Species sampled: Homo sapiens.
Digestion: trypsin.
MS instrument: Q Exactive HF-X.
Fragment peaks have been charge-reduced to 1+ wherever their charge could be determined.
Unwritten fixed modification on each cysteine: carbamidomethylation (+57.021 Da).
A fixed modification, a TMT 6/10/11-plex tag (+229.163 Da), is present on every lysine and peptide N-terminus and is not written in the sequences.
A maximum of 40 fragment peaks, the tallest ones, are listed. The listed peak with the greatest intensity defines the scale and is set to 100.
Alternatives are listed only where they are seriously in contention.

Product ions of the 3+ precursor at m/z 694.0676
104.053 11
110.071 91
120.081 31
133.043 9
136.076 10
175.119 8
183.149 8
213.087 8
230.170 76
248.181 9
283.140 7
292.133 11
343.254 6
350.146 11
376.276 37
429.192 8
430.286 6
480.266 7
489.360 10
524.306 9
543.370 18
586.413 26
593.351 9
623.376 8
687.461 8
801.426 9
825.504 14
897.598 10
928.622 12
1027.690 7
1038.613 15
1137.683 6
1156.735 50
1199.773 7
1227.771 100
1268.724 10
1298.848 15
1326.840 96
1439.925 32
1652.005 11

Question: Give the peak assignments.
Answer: 1227.771 (b7), 1326.840 (b8), 110.071 (H immonium), 230.170 (tag ion), 1156.735 (b6), 1439.925 (b9), 1298.848 (a8), 928.622 (b4), 1652.005 (b11), 350.146 (internal-PDH), 292.133 (y2), 133.043 (C(cam) immonium), 429.192 (y3), 213.087 (internal-PD), 1199.773 (a7), 1027.690 (b5)

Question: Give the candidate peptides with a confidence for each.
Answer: VLKEVEAVIPDHCI [confident, 99%]

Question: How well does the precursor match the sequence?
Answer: Calculated m/z 694.0674 implies an error of +0.3 ppm.

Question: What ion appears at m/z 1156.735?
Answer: m/z: 1156.735 | Ion: b6 | Description: the first 6 residues (VLKEVE), charge 1+

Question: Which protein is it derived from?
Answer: Trifunctional enzyme subunit alpha, mitochondrial (HADHA, P40939), residues 458 to 471.

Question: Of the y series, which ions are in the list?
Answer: y2 and y3.